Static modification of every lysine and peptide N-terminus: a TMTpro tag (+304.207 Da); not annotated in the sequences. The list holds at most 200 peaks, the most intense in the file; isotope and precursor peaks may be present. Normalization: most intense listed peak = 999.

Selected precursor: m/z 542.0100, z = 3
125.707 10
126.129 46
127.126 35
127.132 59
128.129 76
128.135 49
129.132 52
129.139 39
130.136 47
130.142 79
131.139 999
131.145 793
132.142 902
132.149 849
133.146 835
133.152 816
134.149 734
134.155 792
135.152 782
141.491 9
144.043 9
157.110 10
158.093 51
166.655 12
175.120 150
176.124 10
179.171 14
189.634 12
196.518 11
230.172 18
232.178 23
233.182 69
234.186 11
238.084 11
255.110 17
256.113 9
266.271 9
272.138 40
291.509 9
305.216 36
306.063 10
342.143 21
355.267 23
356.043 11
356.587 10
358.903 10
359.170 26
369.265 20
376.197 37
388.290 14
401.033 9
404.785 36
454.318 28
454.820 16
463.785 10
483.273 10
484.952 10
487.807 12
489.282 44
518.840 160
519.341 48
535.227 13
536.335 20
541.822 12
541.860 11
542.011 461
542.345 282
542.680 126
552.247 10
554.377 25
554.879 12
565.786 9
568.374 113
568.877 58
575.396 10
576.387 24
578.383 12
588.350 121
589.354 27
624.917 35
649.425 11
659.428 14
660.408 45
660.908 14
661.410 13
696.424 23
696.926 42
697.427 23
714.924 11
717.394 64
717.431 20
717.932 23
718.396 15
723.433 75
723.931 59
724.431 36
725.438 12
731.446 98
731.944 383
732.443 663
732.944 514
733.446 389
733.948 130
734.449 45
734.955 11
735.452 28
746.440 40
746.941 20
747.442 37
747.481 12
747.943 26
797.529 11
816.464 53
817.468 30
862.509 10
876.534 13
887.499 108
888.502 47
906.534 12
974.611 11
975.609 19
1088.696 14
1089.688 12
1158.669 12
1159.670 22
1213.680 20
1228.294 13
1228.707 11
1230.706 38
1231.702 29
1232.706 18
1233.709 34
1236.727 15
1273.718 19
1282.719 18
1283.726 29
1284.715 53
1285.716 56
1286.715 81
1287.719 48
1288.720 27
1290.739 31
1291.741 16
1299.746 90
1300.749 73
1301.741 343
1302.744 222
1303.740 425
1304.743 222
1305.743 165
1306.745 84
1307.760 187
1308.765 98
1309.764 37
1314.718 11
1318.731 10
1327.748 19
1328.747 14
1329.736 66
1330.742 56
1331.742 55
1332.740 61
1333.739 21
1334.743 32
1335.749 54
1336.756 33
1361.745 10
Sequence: KAVEVISNR 0.99
PTMs: only the fixed ones | Calculated mass: 1622.9965 Da | Precursor error: +7.2 ppm | Share of listed intensity explained: 62% | Taxon: Mus musculus | Observed mass: 1623.008 Da
Peak annotations: y1 at 175.12, y3 at 376.20, y4 at 489.28, y5 at 588.35, y6 at 717.39, y7 at 816.46, y8 at 887.50, b1++ at 369.27, b2++ at 404.79, b3++ at 454.32, b4++ at 518.84, b5++ at 568.37, b6++ at 624.92, y1-H2O at 157.11, y1-NH3 at 158.09, y2-NH3 at 272.14, y3-NH3 at 359.17, b7-H2O++ at 659.43, parent-NH3+++ at 536.34, parent+++ at 542.01, tag ion at 305.22, reporter ion at 126.13, reporter ion at 127.13, reporter ion at 127.13, reporter ion at 128.13, reporter ion at 128.14, reporter ion at 129.13, reporter ion at 129.14, reporter ion at 130.14, reporter ion at 130.14, reporter ion at 131.14, reporter ion at 131.15, reporter ion at 132.14, reporter ion at 132.15, reporter ion at 133.15, reporter ion at 133.15, reporter ion at 134.15, reporter ion at 134.16, reporter ion at 135.15, y1 isotope at 176.12, b3++ isotope at 454.82, b4++ isotope at 519.34, parent+++ isotope at 542.35, parent+++ 2nd isotope at 542.68, b5++ isotope at 568.88, y5 isotope at 589.35, y6 isotope at 718.40, y7 isotope at 817.47, y8 isotope at 888.50

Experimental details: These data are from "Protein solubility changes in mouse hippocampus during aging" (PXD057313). Sample species: Mus musculus. Recorded for this sample: run type: fraction series; material: hippocampus; fraction: 9. Protease: trypsin. Which instrument and fragmentation? Orbitrap Exploris 480 and HCD.